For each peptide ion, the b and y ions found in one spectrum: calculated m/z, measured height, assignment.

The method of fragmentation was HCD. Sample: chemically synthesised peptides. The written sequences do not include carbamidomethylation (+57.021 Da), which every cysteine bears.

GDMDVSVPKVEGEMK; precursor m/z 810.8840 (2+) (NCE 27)
    147.113 : 8 y1
    278.153 : 16 y2
    419.123 : 22 b4
    459.242 : 2 y8^2+
    464.217 : 7 y4
    518.192 : 17 b5
    552.292 : 6 y10^2+
    593.260 : 7 y5
    601.826 : 15 y11^2+
    605.224 : 8 b6
    659.340 : 8 y12^2+
    692.328 : 5 y6
    704.292 : 9 b7
    724.860 : 26 y13^2+
    917.476 : 100 y8
    1016.544 : 17 y9
    1028.508 : 3 b10
    1103.577 : 44 y10
    1202.645 : 5 y11
    1317.672 : 3 y12
    1343.615 : 7 b13

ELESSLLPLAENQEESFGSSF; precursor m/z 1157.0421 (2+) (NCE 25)
    166.086 : 5 y1
    243.134 : 5 b2
    253.118 : 12 y2
    397.172 : 5 y4
    459.209 : 4 b4
    544.240 : 10 y5
    546.241 : 4 b5
    631.272 : 7 y6
    659.325 : 34 b6
    772.409 : 48 b7
    982.546 : 5 b9
    1017.416 : 5 y9
    1053.583 : 3 b10
    1131.459 : 7 y10
    1260.501 : 4 y11
    1331.539 : 5 y12
    1541.675 : 100 y14
    1553.769 : 5 b14
    1654.760 : 9 y15
    1941.908 : 3 y18

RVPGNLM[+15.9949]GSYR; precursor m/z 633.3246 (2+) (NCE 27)
    175.119 : 99 y1
    256.177 : 100 b2
    505.740 : 53 y9^2+
    637.378 : 22 b6
    784.413 : 17 b7
    841.435 : 21 b8
    928.467 : 29 b9
    1010.472 : 88 y9
    1091.530 : 44 b10
    1109.541 : 64 y10

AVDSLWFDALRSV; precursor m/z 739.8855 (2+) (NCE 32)
    171.113 : 25 b2
    205.118 : 10 y2
    286.140 : 19 b3
    361.219 : 9 y3
    373.172 : 14 b4
    545.341 : 23 y5
    660.367 : 33 y6
    807.436 : 64 y7
    993.515 : 100 y8
    1106.599 : 18 y9
    1193.631 : 11 y10
    1308.658 : 26 y11

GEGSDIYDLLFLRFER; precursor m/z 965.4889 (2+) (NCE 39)
    175.119 : 60 y1
    187.071 : 36 b2
    244.093 : 14 b3
    304.162 : 4 y2
    331.125 : 4 b4
    446.152 : 19 b5
    451.230 : 18 y3
    547.329 : 100 y8^2+
    559.236 : 5 b6
    604.843 : 6 y9^2+
    686.375 : 10 y10^2+
    720.415 : 4 y5
    742.917 : 38 y11^2+
    837.326 : 4 b8
    867.484 : 8 y6
    872.457 : 13 y14^2+
    980.568 : 3 y7
    1093.652 : 6 y8
    1208.679 : 6 y9
    1755.859 : 4 b15

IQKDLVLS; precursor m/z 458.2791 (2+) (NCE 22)
    106.050 : 16 y1
    219.134 : 69 y2
    242.150 : 25 b2
    318.202 : 2 y3
    349.216 : 15 b6^2+
    370.245 : 2 b3
    401.737 : 4 y7^2+
    405.758 : 41 b7^2+
    485.272 : 4 b4
    598.356 : 11 b5
    674.408 : 50 y6
    697.424 : 100 b6
    802.467 : 27 y7
    810.508 : 18 b7

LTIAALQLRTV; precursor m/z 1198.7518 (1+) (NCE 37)
    215.139 : 73 b2
    219.134 : 15 y2
    328.223 : 35 b3
    375.235 : 20 y3
    399.260 : 88 b4
    470.297 : 100 b5
    488.319 : 29 y4
    583.381 : 22 b6
    711.440 : 22 b7
    980.625 : 34 b9

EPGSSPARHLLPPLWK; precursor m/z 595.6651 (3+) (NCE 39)
    147.113 : 37 y1
    227.103 : 2 b2
    272.168 : 4 y4^2+
    320.694 : 8 y5^2+
    333.192 : 49 y2
    446.276 : 6 y3
    543.329 : 31 y4
    580.359 : 1 y9^2+
    621.833 : 1 b12^2+
    640.382 : 100 y5
    664.404 : 8 y11^2+
    707.919 : 5 y12^2+
    753.466 : 7 y6
    779.946 : 7 y14^2+
    1145.606 : 1 b11

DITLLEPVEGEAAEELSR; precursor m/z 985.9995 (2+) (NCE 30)
    175.119 : 2 y1
    229.118 : 6 b2
    330.166 : 22 b3
    375.235 : 3 y3
    443.250 : 24 b4
    504.278 : 3 y4
    556.334 : 14 b5
    633.320 : 3 y5
    643.815 : 12 y12^2+
    685.377 : 6 b6
    704.357 : 4 y6
    775.394 : 7 y7
    961.458 : 12 y9
    1090.501 : 7 y10
    1189.570 : 3 y11
    1286.622 : 100 y12
    1415.665 : 34 y13
    1528.749 : 13 y14

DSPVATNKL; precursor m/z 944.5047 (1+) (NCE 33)
    203.066 : 4 b2
    260.197 : 66 y2
    300.119 : 44 b3
    374.240 : 82 y3
    399.187 : 97 b4
    470.225 : 91 b5
    475.287 : 94 y4
    546.325 : 100 y5
    571.272 : 45 b6
    645.393 : 6 y6
    685.315 : 8 b7
    742.446 : 80 y7
    829.478 : 32 y8

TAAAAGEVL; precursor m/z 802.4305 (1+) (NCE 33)
    132.102 : 4 y1
    173.092 : 38 b2
    231.170 : 21 y2
    244.129 : 100 b3
    315.166 : 96 b4
    386.203 : 36 b5
    417.234 : 1 y4
    443.225 : 25 b6
    488.271 : 4 y5
    559.309 : 4 y6
    572.267 : 54 b7
    630.346 : 1 y7
    671.336 : 11 b8

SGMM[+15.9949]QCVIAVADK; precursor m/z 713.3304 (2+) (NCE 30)
    147.113 : 24 y1
    262.140 : 40 y2
    276.101 : 60 b3
    333.177 : 100 y3
    423.137 : 27 b4
    432.245 : 38 y4
    503.282 : 71 y5
    551.195 : 14 b5
    575.783 : 43 y10^2+
    616.366 : 45 y6
    641.304 : 16 y11^2+
    711.226 : 3 b6
    715.435 : 30 y7
    810.294 : 10 b7
    875.466 : 69 y8
    923.378 : 6 b8
    994.415 : 8 b9
    1003.524 : 55 y9
    1093.484 : 6 b10
    1150.559 : 20 y10

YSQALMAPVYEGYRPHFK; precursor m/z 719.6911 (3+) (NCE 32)
    147.113 : 9 y1
    251.103 : 13 b2
    294.181 : 9 y2
    379.161 : 11 b3
    431.240 : 3 y3
    450.198 : 15 b4
    528.293 : 12 y4
    563.282 : 4 b5
    598.796 : 9 y9^2+
    648.330 : 5 y10^2+
    684.394 : 3 y5
    696.857 : 100 y11^2+
    732.375 : 51 y12^2+
    765.360 : 1 b7
    797.895 : 35 y13^2+
    847.457 : 5 y6
    854.437 : 24 y14^2+
    889.956 : 17 y15^2+
    904.479 : 21 y7
    953.985 : 2 y16^2+
    997.501 : 4 y17^2+
    1033.521 : 16 y8
    1196.585 : 27 y9
    1295.653 : 7 y10
    1392.706 : 32 y11
    1463.743 : 6 y12
    1594.783 : 2 y13